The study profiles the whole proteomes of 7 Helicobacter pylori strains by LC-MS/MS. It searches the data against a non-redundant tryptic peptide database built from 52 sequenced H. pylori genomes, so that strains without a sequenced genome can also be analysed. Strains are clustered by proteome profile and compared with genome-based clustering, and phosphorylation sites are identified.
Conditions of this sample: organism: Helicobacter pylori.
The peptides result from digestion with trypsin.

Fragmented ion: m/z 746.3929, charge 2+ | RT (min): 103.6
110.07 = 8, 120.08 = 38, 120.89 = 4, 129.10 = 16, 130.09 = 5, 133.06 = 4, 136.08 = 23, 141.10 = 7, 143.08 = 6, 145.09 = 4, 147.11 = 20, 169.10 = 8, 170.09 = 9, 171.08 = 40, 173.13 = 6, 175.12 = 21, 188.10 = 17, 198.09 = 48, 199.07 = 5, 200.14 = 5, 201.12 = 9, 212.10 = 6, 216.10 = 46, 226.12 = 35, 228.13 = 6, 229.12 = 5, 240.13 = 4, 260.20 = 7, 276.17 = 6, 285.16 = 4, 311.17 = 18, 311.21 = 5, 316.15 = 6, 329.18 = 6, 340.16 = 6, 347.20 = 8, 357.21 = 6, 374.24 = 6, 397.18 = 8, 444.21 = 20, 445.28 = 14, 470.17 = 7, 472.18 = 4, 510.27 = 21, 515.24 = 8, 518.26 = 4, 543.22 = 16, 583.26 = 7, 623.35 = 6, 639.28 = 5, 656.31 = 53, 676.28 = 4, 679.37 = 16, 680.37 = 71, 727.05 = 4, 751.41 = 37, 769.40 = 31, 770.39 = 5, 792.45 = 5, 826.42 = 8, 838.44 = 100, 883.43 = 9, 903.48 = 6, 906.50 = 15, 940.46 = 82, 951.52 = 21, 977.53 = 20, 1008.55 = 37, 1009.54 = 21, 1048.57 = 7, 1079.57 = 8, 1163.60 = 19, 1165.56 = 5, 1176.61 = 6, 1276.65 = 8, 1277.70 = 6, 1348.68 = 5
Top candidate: (cam)-ASLDAANLSFANIK
Confidence in the match: 0.70
Other contenders: none
Precursor neutral mass: 1490.771 Da
Ion assignments:
198.09 → b2-H2O
216.10 → b2
120.08 → imm. F
977.53 → y9
444.21 → b4
147.11 → y1
1163.60 → y11
311.17 → b3-H2O
188.10 → a2
129.10 → y1-H2O
679.37 → y6
906.50 → y8
445.28 → y4
883.43 → b9-NH3
515.24 → b5
260.20 → y2
1048.57 → y10
374.24 → y3
357.21 → y3-NH3
316.15 → internal SLD
329.18 → b3
130.09 → y1-NH3
792.45 → y7